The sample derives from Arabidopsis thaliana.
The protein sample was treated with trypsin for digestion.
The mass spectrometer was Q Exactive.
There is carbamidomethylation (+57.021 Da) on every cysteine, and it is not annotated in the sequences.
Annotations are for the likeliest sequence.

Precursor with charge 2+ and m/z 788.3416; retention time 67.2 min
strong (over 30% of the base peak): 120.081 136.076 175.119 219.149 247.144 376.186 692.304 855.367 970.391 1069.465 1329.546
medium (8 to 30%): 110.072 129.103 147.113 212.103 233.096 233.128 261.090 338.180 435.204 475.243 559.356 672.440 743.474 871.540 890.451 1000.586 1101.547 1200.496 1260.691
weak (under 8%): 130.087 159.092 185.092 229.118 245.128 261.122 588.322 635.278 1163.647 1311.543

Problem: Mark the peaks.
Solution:
m/z 175.119: y1 +R
m/z 435.204: y3 +ME
m/z 635.278: y5 +AE
m/z 692.304: y6 +G
m/z 855.367: y7 +Y
m/z 970.391: y8 +D
m/z 1069.465: y9 +V
m/z 1200.496: y10 +M
m/z 1329.546: y11 +E
m/z 247.144: b2 +FV
m/z 376.186: b3 +E
m/z 1311.543: y11-H2O
m/z 219.149: a2
m/z 229.118: internal-VE
m/z 233.096: internal-EM-CO
m/z 261.090: internal-EM
m/z 120.081: F immonium
m/z 136.076: Y immonium

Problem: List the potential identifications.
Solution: FVEMVDYGAEMER (99%)

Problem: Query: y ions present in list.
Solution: y1, y3, y5, y6, y7, y8, y9, y10 and y11.